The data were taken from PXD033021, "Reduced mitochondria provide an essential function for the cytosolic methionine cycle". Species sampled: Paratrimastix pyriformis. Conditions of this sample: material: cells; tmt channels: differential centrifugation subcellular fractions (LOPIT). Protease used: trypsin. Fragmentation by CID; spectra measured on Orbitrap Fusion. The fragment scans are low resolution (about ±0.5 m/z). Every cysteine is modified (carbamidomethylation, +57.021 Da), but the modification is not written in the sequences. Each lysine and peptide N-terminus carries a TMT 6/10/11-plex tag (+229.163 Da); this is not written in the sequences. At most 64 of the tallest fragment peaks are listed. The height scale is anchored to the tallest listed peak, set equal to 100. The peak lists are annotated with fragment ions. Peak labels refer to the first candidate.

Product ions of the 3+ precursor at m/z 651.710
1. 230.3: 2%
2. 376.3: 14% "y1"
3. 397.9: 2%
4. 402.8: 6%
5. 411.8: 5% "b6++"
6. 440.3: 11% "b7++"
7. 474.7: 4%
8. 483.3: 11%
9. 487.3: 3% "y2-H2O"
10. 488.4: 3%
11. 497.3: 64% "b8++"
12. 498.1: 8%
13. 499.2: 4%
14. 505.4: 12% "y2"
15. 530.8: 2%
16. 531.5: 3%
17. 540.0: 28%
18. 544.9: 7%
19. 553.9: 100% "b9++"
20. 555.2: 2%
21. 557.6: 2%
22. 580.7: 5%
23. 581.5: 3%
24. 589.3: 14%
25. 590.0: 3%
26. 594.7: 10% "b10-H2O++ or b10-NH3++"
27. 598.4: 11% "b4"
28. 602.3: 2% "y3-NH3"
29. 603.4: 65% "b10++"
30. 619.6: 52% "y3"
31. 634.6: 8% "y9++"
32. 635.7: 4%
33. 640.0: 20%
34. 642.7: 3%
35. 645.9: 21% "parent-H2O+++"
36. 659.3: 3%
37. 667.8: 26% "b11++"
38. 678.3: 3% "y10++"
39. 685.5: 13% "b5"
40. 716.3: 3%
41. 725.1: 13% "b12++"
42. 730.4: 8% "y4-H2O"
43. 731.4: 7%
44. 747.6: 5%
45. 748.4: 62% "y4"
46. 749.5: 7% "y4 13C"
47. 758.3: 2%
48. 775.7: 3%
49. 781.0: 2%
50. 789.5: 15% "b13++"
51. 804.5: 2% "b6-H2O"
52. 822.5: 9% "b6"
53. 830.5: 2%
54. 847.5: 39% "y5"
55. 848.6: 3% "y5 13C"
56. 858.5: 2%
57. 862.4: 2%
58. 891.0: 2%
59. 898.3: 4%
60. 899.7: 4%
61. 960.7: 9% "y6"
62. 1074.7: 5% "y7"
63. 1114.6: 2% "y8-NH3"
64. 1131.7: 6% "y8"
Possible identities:
- GVIVSHGNLVENEK (99%)
PTMs: only the fixed ones
Chemical formula: C80[13C]8H147N21[15N]2O26
Calculated mass: 1952.1097 Da
Order not shown by the fragments: G1-V4